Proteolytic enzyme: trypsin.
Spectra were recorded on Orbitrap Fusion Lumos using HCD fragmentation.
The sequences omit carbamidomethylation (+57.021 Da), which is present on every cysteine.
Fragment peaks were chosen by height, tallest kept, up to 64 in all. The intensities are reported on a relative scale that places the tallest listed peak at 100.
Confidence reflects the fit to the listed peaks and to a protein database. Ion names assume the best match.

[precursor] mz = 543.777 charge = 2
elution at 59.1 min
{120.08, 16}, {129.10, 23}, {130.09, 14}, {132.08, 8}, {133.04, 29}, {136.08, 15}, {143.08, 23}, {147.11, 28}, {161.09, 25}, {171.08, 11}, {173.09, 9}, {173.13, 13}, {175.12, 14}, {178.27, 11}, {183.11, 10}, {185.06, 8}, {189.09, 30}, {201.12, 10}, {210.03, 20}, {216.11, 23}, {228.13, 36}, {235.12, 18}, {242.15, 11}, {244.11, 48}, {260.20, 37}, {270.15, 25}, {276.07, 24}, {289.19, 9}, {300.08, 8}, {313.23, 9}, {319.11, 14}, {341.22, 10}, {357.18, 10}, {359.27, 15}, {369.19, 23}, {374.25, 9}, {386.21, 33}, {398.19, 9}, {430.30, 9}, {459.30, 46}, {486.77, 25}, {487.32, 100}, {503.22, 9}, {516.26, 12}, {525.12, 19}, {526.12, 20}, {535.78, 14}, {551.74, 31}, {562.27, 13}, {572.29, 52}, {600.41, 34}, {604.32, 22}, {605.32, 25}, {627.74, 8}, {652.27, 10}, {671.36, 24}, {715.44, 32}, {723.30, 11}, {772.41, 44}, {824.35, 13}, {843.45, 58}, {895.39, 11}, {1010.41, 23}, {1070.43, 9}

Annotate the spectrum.
175.12 y1, 386.21 y3, 572.29 y4, 671.36 y5, 772.41 y6, 843.45 y7, 244.11 b2, 369.19 y3-17, 398.19 b4-18, 216.11 a2

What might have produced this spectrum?
GWATVWPNR [very high, 99%]

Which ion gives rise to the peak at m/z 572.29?
The ion at m/z 572.29 is y4, corresponding to the last 4 residues (WPNR), charge 1+.

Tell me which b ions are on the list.
b2.